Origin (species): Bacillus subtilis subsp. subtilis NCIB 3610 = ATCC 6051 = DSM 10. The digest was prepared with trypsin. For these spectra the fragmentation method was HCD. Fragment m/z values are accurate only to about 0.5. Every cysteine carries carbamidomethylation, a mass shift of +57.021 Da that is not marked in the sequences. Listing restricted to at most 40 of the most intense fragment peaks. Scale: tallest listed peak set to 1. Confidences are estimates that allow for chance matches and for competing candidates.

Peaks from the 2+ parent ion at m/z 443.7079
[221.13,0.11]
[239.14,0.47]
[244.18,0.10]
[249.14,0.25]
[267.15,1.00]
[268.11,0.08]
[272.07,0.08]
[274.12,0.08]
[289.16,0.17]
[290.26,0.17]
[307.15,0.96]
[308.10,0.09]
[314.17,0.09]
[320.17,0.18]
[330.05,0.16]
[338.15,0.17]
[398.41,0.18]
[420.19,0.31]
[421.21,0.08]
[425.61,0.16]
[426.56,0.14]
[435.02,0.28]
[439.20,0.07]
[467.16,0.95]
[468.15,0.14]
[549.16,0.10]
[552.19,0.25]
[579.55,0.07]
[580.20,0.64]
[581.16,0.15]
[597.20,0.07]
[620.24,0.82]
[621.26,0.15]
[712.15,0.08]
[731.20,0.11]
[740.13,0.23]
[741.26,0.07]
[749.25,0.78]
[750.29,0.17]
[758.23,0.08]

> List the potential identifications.
HEAEICK (0.99)

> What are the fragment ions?
307.15 y2, 420.19 y3, 549.16 y4, 620.24 y5, 749.25 y6, 267.15 b2, 338.15 b3, 467.16 b4, 580.20 b5, 740.13 b6, 289.16 y2-H2O, 249.14 b2-H2O, 320.17 b3-H2O, 239.14 a2, 439.20 a4, 421.21 y3 iso1, 468.15 b4 iso1, 581.16 b5 iso1, 621.26 y5 iso1, 741.26 b6 iso1, 750.29 y6 iso1

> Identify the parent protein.
Uncharacterized protein YqjE (yqjE, P54542), residues 23 to 29.